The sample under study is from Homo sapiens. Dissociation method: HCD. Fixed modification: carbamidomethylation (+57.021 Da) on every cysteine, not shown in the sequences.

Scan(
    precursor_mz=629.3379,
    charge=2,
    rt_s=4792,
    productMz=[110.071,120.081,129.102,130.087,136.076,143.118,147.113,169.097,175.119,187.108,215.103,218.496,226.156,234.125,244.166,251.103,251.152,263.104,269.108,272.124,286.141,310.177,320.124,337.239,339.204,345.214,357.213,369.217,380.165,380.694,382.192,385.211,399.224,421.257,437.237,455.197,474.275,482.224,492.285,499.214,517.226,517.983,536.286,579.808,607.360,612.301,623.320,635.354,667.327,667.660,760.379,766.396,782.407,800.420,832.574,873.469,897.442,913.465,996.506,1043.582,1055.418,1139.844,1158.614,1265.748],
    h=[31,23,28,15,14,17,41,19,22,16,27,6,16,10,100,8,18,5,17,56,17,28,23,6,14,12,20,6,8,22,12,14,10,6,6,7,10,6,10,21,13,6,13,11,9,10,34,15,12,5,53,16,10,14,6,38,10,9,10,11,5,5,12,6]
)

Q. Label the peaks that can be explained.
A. 147.113 = y1, 244.166 = y2, 345.214 = y3, 492.285 = y4, 623.320 = y5, 760.379 = y6, 380.694 = y6++, 873.469 = y7, 437.237 = y7++, 1043.582 = y9, 1158.614 = y10, 579.808 = y10++, 215.103 = b2, 272.124 = b3, 385.211 = b4, 635.354 = b6, 766.396 = b7, 913.465 = b8, 129.102 = y1-H2O, 130.087 = y1-NH3, 226.156 = y2-H2O, 474.275 = y4-H2O, 996.506 = b9-H2O, 187.108 = a2, 357.213 = a4, 607.360 = a6, 251.152 = int. LH, 269.108 = int. HM, 286.141 = int. DGI, 380.165 = int. MFT, 382.192 = int. LHM, 399.224 = int. DGIL, 421.257 = int. GILH, 517.226 = int. HMFT, 110.071 = H immonium, 120.081 = F immonium

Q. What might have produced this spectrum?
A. VDGILHMFTPK (prob. 99%)

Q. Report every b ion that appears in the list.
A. b2, b3, b4, b6, b7 and b8.